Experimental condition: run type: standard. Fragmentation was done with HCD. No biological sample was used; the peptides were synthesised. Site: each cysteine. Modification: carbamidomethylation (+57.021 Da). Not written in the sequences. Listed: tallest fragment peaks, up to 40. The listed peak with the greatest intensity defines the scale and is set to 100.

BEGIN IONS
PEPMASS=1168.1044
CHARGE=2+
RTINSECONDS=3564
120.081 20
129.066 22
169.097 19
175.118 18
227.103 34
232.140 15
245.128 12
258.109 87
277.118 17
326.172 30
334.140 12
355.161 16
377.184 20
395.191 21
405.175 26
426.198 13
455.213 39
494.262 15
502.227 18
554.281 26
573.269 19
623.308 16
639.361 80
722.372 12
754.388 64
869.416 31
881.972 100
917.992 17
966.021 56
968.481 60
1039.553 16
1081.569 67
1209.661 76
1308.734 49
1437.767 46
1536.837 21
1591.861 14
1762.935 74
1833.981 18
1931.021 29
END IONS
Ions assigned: y1 (175.118); y2 (232.140); y5 (639.361); y6 (754.388); y7 (869.416); y8 (968.481); y9 (1081.569); y10 (1209.661); y11 (1308.734); y12 (1437.767); y13 (1536.837); y15 (1762.935); y15²⁺ (881.972); y16 (1833.981); y17 (1931.021); y17²⁺ (966.021); y18²⁺ (1039.553); b2 (129.066); b3 (258.109); b4 (405.175); b5 (502.227); b6 (573.269); a4 (377.184); int(PA) (169.097); int(PE) (227.103); int(FP) (245.128); int(EF) (277.118); int(PEV) (326.172); int(GEF) (334.140); int(PAPE) (395.191); int(PEVE) (455.213); int(PAPEV) (494.262); int(PEVEV) (554.281); imm(F) (120.081)
Proposed peptide: AGEFPAPEVEVKIVDDFFIGR
Match probability: 0.99
Other possibilities: none
PTMs: none
Molecular formula: C109H163N25O32
Monoisotopic mass: 2334.1896 Da
Precursor mass error: +2.0 ppm
Matched intensity: 93%
Cleavages seen: 16 of 20
Measured neutral mass: 2334.194 Da